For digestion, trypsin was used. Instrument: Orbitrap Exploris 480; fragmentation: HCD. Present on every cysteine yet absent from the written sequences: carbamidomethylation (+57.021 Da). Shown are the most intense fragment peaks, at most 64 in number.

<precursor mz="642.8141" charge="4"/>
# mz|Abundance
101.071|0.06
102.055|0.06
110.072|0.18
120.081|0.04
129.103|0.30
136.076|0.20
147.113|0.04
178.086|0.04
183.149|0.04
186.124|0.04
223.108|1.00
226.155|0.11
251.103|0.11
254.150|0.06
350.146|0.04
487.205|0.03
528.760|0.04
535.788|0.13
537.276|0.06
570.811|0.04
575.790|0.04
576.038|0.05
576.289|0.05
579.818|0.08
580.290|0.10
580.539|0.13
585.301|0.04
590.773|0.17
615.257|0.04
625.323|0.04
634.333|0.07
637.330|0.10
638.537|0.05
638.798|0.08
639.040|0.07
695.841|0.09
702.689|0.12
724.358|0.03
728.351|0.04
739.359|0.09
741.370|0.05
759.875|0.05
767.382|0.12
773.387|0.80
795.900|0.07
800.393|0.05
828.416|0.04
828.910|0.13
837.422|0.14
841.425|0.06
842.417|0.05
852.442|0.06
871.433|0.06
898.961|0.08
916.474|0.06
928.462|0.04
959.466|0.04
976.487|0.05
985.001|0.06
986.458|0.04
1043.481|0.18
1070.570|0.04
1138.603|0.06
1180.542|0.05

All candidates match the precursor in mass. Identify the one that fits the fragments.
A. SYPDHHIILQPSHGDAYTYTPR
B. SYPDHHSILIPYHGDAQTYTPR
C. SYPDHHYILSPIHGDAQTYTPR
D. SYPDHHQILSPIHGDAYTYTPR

D, that is, SYPDHHQILSPIHGDAYTYTPR. Compare the matched b and y ions: 12 for A, 7 for B, 6 for C and 16 for D.

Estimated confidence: near certain, 99%
Peak identities:
a2: 223.108
y20+++: 773.387
imm. Y: 136.076
y9: 1043.481
imm. H: 110.072
y10++: 590.773
y20++++ M+1: 580.539
y18+++: 702.689
b2: 251.103
y5: 637.330
y20++++: 580.290
y12++: 695.841
y13++: 739.359
y11-NH3++: 638.798
y14++: 795.900
y15++: 852.442
imm. Q: 101.071
y17++: 985.001
y16++: 916.474
y7: 871.433
y6: 800.393
y17-NH3++: 976.487
y10: 1180.542
y8: 986.458
internal PDHHQI: 728.351
internal PDH: 350.146
internal PDHH: 487.205